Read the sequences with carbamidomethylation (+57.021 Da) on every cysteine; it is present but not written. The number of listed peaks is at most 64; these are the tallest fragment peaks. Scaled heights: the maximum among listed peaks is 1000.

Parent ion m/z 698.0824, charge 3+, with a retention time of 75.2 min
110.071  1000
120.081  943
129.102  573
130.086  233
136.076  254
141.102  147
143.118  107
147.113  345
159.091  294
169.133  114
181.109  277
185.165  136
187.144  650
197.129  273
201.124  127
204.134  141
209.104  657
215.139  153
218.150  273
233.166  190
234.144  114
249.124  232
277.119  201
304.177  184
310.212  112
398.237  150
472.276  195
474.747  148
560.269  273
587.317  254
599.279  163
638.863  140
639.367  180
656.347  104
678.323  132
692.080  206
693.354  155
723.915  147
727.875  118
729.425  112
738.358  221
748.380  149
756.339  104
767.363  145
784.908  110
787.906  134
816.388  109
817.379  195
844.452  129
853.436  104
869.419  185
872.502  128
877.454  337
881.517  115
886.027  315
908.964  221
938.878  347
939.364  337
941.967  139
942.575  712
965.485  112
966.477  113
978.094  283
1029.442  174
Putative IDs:
* HALSLIATARPPAFITTIAK (0.90)
Modifications: none; Monoisotopic mass: 2091.2204 Da; Precursor mass error: +2.4 ppm; Explained intensity: 50%; Bond coverage: 7 of 19; Protein: WD repeat-containing protein 7 (Wdr7, Q920I9); Organism: Mus musculus
Peak assignments: {"147.11": "y(1) +K", "218.15": "y(2) +A", "729.43": "y(14)(2+)", "886.03": "y(17)(2+) +SLI", "942.58": "y(18)(2+) +L", "978.09": "y(19)(2+) +A", "209.10": "b(2) +HA", "723.92": "b(14)(2+)", "129.10": "y(1)-H2O", "130.09": "y(1)-NH3", "201.12": "y(2)-NH3", "304.18": "b(3)-H2O", "872.50": "b(17)-H2O(2+)", "181.11": "a(2)", "692.08": "p-H2O(3+)", "187.14": "internal IT-CO", "197.13": "internal IT-H2O", "215.14": "internal IT", "110.07": "imm. H", "120.08": "imm. F"}

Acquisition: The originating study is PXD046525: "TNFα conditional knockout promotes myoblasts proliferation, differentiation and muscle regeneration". Sample organism: Mus musculus. Nuclear/cytoplasmic protein kit extraction, sonication, acetone precipitation, trypsin digestion, DTT/IAA; nanoLC (EASY-nLC 1200, 25 cm C18, 90 min gradient) on Orbitrap Exploris 480 with FAIMS (-45/-65 V), DDA top-25 HCD. Conditions of this sample: material: primary myoblasts; genotype: floxed control (Tnf flox); time: 2 days differentiation; extract: cytoplasmic protein fraction. Cleaved with trypsin. The instrument was Orbitrap Exploris 480, and the fragmentation method was HCD.